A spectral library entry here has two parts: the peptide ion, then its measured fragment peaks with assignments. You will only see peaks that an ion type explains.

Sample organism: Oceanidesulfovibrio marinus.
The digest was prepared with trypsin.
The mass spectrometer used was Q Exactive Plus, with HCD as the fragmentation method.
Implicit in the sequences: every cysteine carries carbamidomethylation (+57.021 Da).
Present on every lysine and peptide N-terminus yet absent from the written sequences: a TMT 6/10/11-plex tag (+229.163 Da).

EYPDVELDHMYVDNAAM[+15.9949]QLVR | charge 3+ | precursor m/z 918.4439
{102.055, 46} [Imm-E],
{110.071, 999} [Imm-H],
{175.119, 209} [y1],
{225.098, 87} [internal-DH-28],
{229.118, 34} [internal-VE],
{230.170, 82} [intact tag],
{253.092, 65} [internal-DH],
{269.106, 91} [internal-HM],
{274.187, 57} [y2],
{359.212, 125} [b1],
{366.176, 39} [internal-LDH],
{384.132, 39} [internal-DHM],
{387.270, 42} [y3],
{515.329, 42} [y4],
{522.275, 162} [b2],
{598.365, 31} [y5-64],
{655.316, 41} [b9-18(2+)],
{662.366, 33} [y5],
{664.321, 884} [b9(2+)],
{669.403, 48} [y6-64],
{720.837, 37} [b10-18(2+)],
{729.841, 435} [b10(2+)],
{733.406, 56} [y6],
{734.353, 301} [b4],
{740.441, 37} [y7-64],
{750.372, 62} [y13-64(2+)],
{782.373, 89} [y13(2+)],
{804.438, 47} [y7],
{811.373, 342} [b11(2+)],
{833.424, 119} [b5],
{854.483, 123} [y8-64],
{860.907, 123} [b12(2+)],
{897.109, 501} [prec-64(3+)],
{912.438, 73} [prec-18(3+)],
{962.465, 229} [b6],
{969.510, 162} [y9-64],
{975.442, 55} [b14(2+)],
{1010.481, 35} [y17(2+)],
{1010.967, 84} [b15(2+)],
{1033.509, 180} [y9],
{1046.476, 37} [b16(2+)],
{1068.578, 148} [y10-64],
{1075.548, 114} [b7],
{1132.576, 171} [y10],
{1190.576, 564} [b8],
{1231.641, 245} [y11-64],
{1295.639, 254} [y11],
{1362.682, 102} [y12-64],
{1426.679, 95} [y12]
Certainty: very high

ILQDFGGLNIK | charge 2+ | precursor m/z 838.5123
{120.081, 145} [Imm-F],
{230.170, 999} [intact tag],
{315.259, 354} [a1],
{343.254, 758} [b1],
{376.275, 655} [y1],
{456.337, 363} [b2],
{489.359, 181} [y2],
{584.397, 169} [b3],
{603.403, 189} [y3],
{699.424, 618} [b4],
{829.505, 107} [prec-18(2+)],
{830.002, 270} [prec-17(2+)],
{846.492, 114} [b5],
{886.481, 245} [b6-17],
{977.598, 372} [y7],
{1092.626, 161} [y8],
{1187.661, 119} [b9],
{1220.687, 133} [y9],
{1333.767, 246} [y10]
Certainty: very high

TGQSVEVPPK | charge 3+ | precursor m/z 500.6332
{102.055, 124} [Imm-E],
{197.128, 32} [internal-VP],
{229.118, 32} [internal-VE],
{230.170, 233} [intact tag],
{237.168, 160} [y2(2+)],
{285.694, 999} [y3(2+)],
{359.248, 29} [y1-17],
{376.275, 924} [y1],
{473.328, 734} [y2],
{516.298, 118} [b3],
{552.371, 41} [y3-18],
{570.381, 706} [y3],
{585.318, 169} [b4-18],
{603.329, 289} [b4],
{669.447, 44} [y4],
{674.402, 48} [a5],
{684.394, 241} [b5-18],
{702.398, 213} [b5],
{803.444, 91} [a6],
{831.441, 716} [b6],
{902.511, 42} [a7],
{930.510, 123} [b7]
Certainty: very high